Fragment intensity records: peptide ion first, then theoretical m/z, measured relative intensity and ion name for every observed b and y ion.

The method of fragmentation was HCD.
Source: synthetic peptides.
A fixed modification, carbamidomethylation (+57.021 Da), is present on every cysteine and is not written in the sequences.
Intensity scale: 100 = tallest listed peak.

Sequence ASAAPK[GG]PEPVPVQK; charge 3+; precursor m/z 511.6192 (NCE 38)
(471.293,100) = y4
(667.414,33) = y6
(893.509,24) = y8
(159.076,20) = b2
(275.171,19) = y2
(230.114,16) = b3
(301.151,7) = b4
(616.854,7) = y10 2+
(147.113,5) = y1
(374.240,5) = y3
(570.361,4) = y5
(640.341,4) = b6
(236.150,3) = y4 2+
(334.211,2) = y6 2+
(796.456,2) = y7
(447.258,1) = y8 2+
(568.327,1) = y9 2+
(866.437,1) = b8

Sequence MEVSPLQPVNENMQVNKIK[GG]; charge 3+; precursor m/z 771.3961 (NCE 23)
(933.499,100) = y15 2+
(764.401,78) = y12 2+
(977.015,70) = y16 2+
(261.090,56) = b2
(1026.549,49) = y17 2+
(785.386,37) = b7
(261.156,24) = y1
(360.159,24) = b3
(447.191,20) = b4
(715.446,20) = y5
(616.378,17) = y4
(843.505,15) = y6
(1527.795,12) = y12
(657.328,11) = b6
(374.240,10) = y2
(666.340,10) = y10 2+
(828.430,10) = y13 2+
(1091.070,9) = y18 2+
(502.335,5) = y3
(1331.674,5) = y10
(974.545,4) = y7

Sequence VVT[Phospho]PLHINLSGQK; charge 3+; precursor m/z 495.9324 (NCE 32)
(896.495,100) = y8
(448.751,92) = y8 2+
(553.819,80) = y10 2+
(646.352,56) = y6
(759.436,48) = y7
(147.113,32) = y1
(199.144,32) = b2
(419.225,29) = y4
(505.293,19) = y9 2+
(532.309,15) = y5
(1009.579,14) = y9
(1106.632,13) = y10
(693.861,12) = y12 2+
(332.193,11) = y3
(380.158,9) = b3
(275.171,5) = y2

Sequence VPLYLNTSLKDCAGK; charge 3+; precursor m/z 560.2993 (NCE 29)
(685.343,100) = y12 2+
(741.885,73) = y13 2+
(790.411,48) = y14 2+
(603.811,29) = y11 2+
(791.408,15) = y7
(197.128,13) = b2
(547.269,13) = y10 2+
(1093.531,12) = y10
(550.229,10) = y5
(678.324,10) = y6
(435.202,8) = y4
(878.440,8) = y8
(979.488,6) = y9
(1206.615,6) = y11
(147.113,4) = y1
(204.134,4) = y2
(310.213,2) = b3
(490.247,2) = y9 2+

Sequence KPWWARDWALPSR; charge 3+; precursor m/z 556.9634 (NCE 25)
(770.894,100) = y12 2+
(722.368,43) = y11 2+
(629.328,17) = y10 2+
(226.155,11) = b2
(470.743,7) = b7 2+
(359.204,6) = y3
(536.288,6) = y9 2+
(655.843,6) = b10 2+
(175.119,4) = y1
(472.288,4) = y4
(599.301,4) = b9 2+
(729.404,4) = y6
(412.234,2) = b3
(543.325,2) = y5

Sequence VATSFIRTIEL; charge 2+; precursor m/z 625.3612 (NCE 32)
(1079.609,100) = y9
(978.562,70) = y8
(171.113,55) = b2
(891.530,55) = y7
(744.461,46) = y6
(1150.647,36) = y10
(631.377,28) = y5
(989.578,20) = b9
(132.102,18) = y1
(1118.620,13) = b10
(272.160,12) = b3
(876.494,11) = b8
(775.446,7) = b7
(261.145,6) = y2
(359.193,2) = b4
(438.751,2) = b8 2+
(506.261,2) = b5
(446.269,1) = y7 2+

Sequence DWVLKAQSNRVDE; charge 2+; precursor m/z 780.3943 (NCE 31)
(302.114,100) = b2
(918.428,97) = y8
(401.182,82) = b3
(1046.522,55) = y9
(1159.607,42) = y10
(580.307,33) = y10 2+
(847.390,33) = y7
(629.841,27) = y11 2+
(523.765,24) = y9 2+
(706.868,21) = b12 2+
(719.332,21) = y6
(722.881,21) = y12 2+
(514.266,12) = b4
(148.060,9) = y1
(599.820,9) = b10 2+
(713.398,9) = b6
(1258.675,9) = y11
(518.257,6) = y4
(632.300,6) = y5
(649.354,6) = b11 2+
(263.087,3) = y2
(841.457,3) = b7

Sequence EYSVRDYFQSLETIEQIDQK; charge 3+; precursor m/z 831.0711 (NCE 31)
(760.384,100) = y6
(974.515,86) = y8
(390.198,71) = y3
(1103.558,65) = y9
(1188.532,53) = b9
(873.468,50) = y7
(275.171,47) = y2
(1060.473,45) = b8
(913.405,41) = b7
(503.282,38) = y4
(1275.564,29) = b10
(147.113,26) = y1
(631.341,26) = y5
(1388.648,23) = b11
(1216.642,14) = y10
(638.286,13) = b10 2+
(1303.674,10) = y11
(750.342,9) = b6
(293.113,8) = b2

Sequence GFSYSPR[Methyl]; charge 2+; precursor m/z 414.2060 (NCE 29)
(623.315,100) = y5
(373.219,31) = y3
(536.283,30) = y4
(205.097,20) = b2
(189.135,16) = y1
(286.187,11) = y2
(292.129,4) = b3

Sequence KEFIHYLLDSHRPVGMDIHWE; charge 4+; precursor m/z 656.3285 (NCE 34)
(655.356,100) = b5
(334.140,97) = y2
(328.182,80) = b5 2+
(409.713,60) = b6 2+
(471.199,57) = y3
(680.344,57) = b17 3+
(846.402,54) = y14 2+
(1020.012,50) = b17 2+
(148.060,41) = y1
(584.283,41) = y4
(818.420,37) = b6
(902.944,37) = y15 2+
(518.297,36) = b4
(789.860,34) = y13 2+
(732.346,33) = y12 2+
(466.255,29) = b7 2+
(702.339,20) = y17 3+
(984.475,19) = y16 2+
(1076.554,19) = b18 2+
(258.145,17) = b2
(387.210,13) = b9 3+
(1109.547,13) = y18 2+
(789.056,11) = y19 3+
(832.071,11) = y20 3+
(405.213,10) = b3
(818.933,10) = b13 2+
(931.504,9) = b7
(580.311,7) = b9 2+
(688.830,7) = y11 2+
(1083.493,7) = y9
(488.566,6) = y12 3+
(522.797,6) = b8 2+
(602.298,6) = y15 3+
(740.034,6) = y18 3+
(770.407,6) = b12 2+
(718.038,4) = b18 3+
(887.372,4) = y7
(896.978,4) = b15 2+
(1053.005,4) = y17 2+
(513.940,3) = b12 3+
(564.603,3) = y14 3+
(579.314,3) = b14 3+
(699.310,3) = y5
(1159.615,3) = b9
(459.556,1) = y11 3+
(598.321,1) = b15 3+

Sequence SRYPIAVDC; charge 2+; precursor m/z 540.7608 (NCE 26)
(294.075,100) = y2
(787.446,91) = b7
(179.048,52) = y1
(902.473,52) = b8
(688.378,50) = b6
(617.341,27) = b5
(393.144,9) = y3
(344.692,6) = b6 2+
(464.181,6) = y4
(394.227,4) = b7 2+
(407.204,4) = b3
(244.140,3) = b2
(451.740,2) = b8 2+
(674.318,2) = y6
(837.381,1) = y7

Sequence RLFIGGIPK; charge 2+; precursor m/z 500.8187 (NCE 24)
(244.166,100) = y2
(757.472,69) = b7
(644.388,6) = b6
(147.113,3) = y1
(471.293,3) = y5
(379.240,1) = b7 2+
(530.345,1) = b4

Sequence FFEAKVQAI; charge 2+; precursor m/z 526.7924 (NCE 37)
(295.144,100) = b2
(132.102,99) = y1
(629.398,63) = y6
(758.441,62) = y7
(203.139,49) = y2
(558.361,42) = y5
(424.187,34) = b3
(331.198,28) = y3
(495.224,23) = b4
(722.387,15) = b6
(905.509,14) = y8
(430.266,11) = y4
(850.446,11) = b7
(921.483,7) = b8